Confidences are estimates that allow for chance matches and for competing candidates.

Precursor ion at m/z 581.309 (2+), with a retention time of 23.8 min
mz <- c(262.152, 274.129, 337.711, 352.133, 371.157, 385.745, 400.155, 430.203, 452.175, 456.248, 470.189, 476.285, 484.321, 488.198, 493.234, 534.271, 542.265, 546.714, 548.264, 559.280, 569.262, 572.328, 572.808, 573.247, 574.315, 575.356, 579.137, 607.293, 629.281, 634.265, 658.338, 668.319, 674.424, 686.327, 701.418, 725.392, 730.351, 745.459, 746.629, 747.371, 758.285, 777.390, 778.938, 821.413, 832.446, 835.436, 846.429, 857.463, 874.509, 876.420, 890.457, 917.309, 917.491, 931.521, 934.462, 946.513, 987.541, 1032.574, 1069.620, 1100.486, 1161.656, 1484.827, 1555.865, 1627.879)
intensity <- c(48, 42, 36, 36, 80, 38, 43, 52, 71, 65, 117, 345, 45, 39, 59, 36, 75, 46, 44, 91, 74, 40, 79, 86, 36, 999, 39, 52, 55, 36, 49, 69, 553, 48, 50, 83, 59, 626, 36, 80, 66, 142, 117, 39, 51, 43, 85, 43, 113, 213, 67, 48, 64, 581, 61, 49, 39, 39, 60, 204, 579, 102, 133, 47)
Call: ETGEAVVLTSR (secure)
Backbone bonds with an ion: 8 of 10
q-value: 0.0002
Neutral mass: 1160.603 Da
Fragment ions:
y2	262.152
y4	476.285
y5	575.356
y6	674.424
y6 2+	337.711
y7	745.459
y8	874.509
y9	931.521
y10	1032.574
b5	488.198
b7	686.327
y8-NH3	857.463
b5-H2O	470.189
b6-H2O	569.262
b7-H2O	668.319

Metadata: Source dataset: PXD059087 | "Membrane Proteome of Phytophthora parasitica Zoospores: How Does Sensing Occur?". Sampled organism(s): Phytophthora nicotianae. The digesting enzyme was trypsin. Spectrometer: timsTOF Pro.